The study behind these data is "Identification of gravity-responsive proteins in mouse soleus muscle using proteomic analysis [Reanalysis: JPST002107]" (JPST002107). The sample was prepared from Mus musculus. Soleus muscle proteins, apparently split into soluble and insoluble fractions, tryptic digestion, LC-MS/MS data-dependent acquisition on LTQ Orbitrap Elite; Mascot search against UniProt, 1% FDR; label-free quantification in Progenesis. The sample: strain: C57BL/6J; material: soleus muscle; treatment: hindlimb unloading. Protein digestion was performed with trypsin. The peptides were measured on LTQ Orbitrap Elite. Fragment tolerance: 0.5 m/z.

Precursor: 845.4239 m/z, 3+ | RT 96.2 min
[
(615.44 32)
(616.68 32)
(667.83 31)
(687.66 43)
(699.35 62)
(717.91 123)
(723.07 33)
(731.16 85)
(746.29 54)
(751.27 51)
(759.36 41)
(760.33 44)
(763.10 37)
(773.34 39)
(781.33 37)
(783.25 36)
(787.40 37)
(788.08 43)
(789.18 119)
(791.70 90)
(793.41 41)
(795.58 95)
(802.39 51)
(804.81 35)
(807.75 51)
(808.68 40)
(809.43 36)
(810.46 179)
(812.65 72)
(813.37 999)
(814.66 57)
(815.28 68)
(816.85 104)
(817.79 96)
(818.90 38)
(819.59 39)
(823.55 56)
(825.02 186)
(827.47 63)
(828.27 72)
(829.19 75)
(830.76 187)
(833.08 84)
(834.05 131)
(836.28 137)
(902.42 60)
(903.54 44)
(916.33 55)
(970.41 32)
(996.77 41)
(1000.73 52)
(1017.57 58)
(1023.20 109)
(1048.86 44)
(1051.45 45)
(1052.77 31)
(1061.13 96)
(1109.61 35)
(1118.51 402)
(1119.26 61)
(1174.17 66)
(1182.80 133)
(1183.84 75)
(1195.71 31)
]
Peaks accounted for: 787.40 y7, 1017.57 y9, 1118.51 y19++, 1182.80 y20++, 816.85 b13++
Peptide candidates: {"[Carbamidomethyl]-LEDEC[Carbamidomethyl]SELKKDIDDLELTLAK": 0.70, "LE[Carbamidomethyl]DEC[Carbamidomethyl]SELKKDIDDLELTLAK": 0.10, "anything else": 0.20}
Neutral mass: 2533.250 Da